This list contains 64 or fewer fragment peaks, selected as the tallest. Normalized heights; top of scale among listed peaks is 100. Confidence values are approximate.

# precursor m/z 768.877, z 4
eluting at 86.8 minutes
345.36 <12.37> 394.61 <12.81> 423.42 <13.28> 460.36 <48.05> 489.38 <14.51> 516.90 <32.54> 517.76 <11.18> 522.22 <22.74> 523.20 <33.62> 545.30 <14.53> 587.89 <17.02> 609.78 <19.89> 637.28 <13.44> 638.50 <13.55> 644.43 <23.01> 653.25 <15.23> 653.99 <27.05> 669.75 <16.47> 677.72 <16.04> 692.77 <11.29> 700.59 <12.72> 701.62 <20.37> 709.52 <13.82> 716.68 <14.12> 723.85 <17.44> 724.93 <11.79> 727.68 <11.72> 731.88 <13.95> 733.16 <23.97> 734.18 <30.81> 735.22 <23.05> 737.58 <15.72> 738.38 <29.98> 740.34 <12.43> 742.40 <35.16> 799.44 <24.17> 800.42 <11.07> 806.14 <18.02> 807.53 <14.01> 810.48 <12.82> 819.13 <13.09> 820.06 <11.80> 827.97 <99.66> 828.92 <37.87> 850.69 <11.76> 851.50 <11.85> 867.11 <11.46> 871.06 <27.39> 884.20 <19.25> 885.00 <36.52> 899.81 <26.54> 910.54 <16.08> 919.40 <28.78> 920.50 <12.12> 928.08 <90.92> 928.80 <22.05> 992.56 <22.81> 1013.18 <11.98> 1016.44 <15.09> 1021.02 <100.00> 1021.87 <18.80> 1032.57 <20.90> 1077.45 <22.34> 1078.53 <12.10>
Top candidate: DRNHPSVIIWSLGNESGH[Carbamidomethyl]GANHDALYR
Match probability: 40%
Could also be: DRNHPSVIIWSLGNESGHGANH[Carbamidomethyl]DALYR (prob. 20%); DRNHPSVIIWSLGNE[Carbamidomethyl]SGHGANHDALYR (prob. 5%)
Measured neutral mass: 3071.479 Da
Matched peaks (best match): y(18)++ (1021.02), y(15)++ (827.97), y(17)++ (928.08), b(8)++ (460.36), y(13)++ (742.40), b(4) (523.20), b(9)++ (516.90), b(13)++ (738.38), b(8) (919.40), y(14)++ (799.44), y(4) (522.22), y(19)++ (1077.45), b(9) (1032.57), b(10)++ (609.78), b(11)++ (653.25), y(9) (1016.44), y(5) (637.28), b(8) iso1 (920.50)

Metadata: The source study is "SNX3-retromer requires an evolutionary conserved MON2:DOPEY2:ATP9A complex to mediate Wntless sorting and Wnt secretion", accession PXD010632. Sample: Homo sapiens. Sample details: strain: RPE-1; material: cell lysate; extract: GFP nanotrap immunoprecipitation; silac channels: GFP (light), GFP-SNX3 (medium), GFP-SNX12 (heavy). Protease used: trypsin. Fragment spectra were generated by CID and measured on LTQ Orbitrap Velos. Fragments were measured at unit resolution, so match them within 0.5 m/z.